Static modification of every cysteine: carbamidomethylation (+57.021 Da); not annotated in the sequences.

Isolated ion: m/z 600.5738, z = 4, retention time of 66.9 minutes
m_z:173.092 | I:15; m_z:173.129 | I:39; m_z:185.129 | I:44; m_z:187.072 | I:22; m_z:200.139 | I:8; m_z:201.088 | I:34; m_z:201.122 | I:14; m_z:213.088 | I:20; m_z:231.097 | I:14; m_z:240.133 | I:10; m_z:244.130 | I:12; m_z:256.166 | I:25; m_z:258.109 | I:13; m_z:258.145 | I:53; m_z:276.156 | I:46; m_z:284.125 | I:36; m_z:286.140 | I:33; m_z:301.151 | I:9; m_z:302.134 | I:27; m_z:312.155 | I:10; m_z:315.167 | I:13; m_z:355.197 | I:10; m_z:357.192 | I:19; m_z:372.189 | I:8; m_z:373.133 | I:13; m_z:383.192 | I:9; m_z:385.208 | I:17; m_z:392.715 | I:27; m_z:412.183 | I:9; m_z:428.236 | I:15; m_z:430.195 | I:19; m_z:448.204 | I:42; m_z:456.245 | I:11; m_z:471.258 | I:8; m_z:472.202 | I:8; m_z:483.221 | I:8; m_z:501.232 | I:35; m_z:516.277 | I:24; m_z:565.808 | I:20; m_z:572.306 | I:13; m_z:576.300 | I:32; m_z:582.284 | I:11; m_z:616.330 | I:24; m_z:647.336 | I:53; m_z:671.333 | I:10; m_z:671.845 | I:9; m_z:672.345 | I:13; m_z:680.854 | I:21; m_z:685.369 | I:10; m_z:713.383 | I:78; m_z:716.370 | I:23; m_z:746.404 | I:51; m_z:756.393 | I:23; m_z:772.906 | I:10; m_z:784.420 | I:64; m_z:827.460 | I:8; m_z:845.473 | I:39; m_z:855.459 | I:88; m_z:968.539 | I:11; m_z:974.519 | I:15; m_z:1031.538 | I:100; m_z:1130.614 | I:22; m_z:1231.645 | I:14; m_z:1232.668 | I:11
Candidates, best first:
- KDADAVLAALAETVGEVVAKGDEK - very strong
PTMs: none; Elemental formula: C103H175N27O38; Share of listed intensity explained: 91%; Backbone bonds with an ion: 19 of 23; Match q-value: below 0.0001; Protein match: HU family DNA-binding protein (OGH68_13450, A0ABY6I5X0); Protein positions: 19-42; Order not fixed by the main ion series: K1-D2, V6-L7, G21-D22, E23-K24
Marked peaks: {"y10": 1031.538, "b9": 855.459, "b7": 713.383, "b8": 784.420, "y2-H2O": 258.145, "y6": 647.336, "y7": 746.404, "y2": 276.156, "int. LA": 185.129, "y4": 448.204, "y8": 845.473, "int. TV-CO": 173.129, "int. AET-H2O": 284.125, "b5": 501.232, "int. AE": 201.088, "int. DAV": 286.140, "y5": 576.300, "b8++": 392.715, "int. AET": 302.134, "int. LAA": 256.166, "y12++": 616.330, "y10++": 516.277, "y14++": 716.370, "y11": 1130.614, "int. DA": 187.072, "y13++": 680.854, "int. ET-H2O": 213.088, "y11++": 565.808, "b4": 430.195, "b7++": 357.192, "int. ALAE": 385.208, "b9++": 428.236, "int. AE-CO": 173.092, "y9": 974.519, "int. ET": 231.097, "int. TV": 201.122, "y12": 1231.645, "b3": 315.167, "int. DADA": 373.133, "y13-NH3++": 672.345, "int. ADA": 258.109, "b2": 244.130, "b6-H2O": 582.284, "b10": 968.539, "y15++": 772.906, "b4-H2O": 412.183, "y13-H2O++": 671.845, "int. KGD": 301.151, "int. AK": 200.139, "b5-H2O": 483.221, "int. AKGD": 372.189, "y8-H2O": 827.460}

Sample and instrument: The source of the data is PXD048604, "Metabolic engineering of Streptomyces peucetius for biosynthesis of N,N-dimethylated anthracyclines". Organism of origin: Streptomyces peucetius subsp. caesius. The proteins were cleaved with trypsin. Mass spectrometer Q Exactive HF, fragmentation HCD.